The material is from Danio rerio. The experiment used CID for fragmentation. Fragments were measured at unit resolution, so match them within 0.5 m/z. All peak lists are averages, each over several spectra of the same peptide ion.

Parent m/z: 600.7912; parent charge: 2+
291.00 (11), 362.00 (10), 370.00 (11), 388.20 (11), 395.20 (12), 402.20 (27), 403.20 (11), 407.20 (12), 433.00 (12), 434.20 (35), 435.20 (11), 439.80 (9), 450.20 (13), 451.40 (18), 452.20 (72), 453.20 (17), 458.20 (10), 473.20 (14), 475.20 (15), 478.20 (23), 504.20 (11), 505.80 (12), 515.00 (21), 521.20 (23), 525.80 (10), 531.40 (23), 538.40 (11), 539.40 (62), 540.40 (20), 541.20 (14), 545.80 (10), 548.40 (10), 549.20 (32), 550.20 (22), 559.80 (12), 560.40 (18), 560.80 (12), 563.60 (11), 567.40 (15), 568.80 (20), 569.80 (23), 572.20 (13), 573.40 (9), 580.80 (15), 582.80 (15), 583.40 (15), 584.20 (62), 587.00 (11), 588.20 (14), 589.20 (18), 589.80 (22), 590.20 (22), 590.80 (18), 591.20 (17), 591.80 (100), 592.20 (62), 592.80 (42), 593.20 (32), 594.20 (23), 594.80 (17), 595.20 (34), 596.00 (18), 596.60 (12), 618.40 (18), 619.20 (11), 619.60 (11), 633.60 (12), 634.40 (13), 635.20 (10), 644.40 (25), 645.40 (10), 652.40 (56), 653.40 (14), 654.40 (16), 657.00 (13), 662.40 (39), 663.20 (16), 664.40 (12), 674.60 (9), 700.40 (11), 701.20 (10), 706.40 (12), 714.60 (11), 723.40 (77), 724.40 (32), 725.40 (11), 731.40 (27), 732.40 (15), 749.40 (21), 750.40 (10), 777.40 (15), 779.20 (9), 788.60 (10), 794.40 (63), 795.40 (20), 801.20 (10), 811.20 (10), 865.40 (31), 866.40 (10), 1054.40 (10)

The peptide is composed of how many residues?
Peptide length = 12 residues.

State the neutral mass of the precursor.
The expression (m/z − 1.00728) × 2 evaluates to 1199.568 Da.

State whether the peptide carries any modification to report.
Yes, it bears oxidation on M11.

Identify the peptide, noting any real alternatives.
1) FGMAAALSGTM[Oxidation]K | 99%

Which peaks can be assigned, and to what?
395.20 → y3
452.20 → y4
539.40 → y5
652.40 → y6
723.40 → y7
794.40 → y8
865.40 → y9
407.20 → b4
478.20 → b5
549.20 → b6
662.40 → b7
749.40 → b8
1054.40 → b11
434.20 → y4-H2O
777.40 → y8-NH3
450.20 → a5
521.20 → y5-H2O or a6
591.80 → parent-H2O++
453.20 → y4 13C
540.40 → y5 13C
653.40 → y6 13C
724.40 → y7 13C
750.40 → b8 13C
795.40 → y8 13C
866.40 → y9 13C

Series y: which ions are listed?
y3, y4, y5, y6, y7, y8 and y9.

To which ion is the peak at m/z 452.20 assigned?
Peak at m/z 452.20, assigned y4: the last 4 residues (GTMK), charge 1+.

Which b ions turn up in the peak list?
b4, b5, b6, b7, b8 and b11.

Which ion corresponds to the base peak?
The ion at m/z 591.80 is parent-H2O++, corresponding to the whole peptide after loss of water.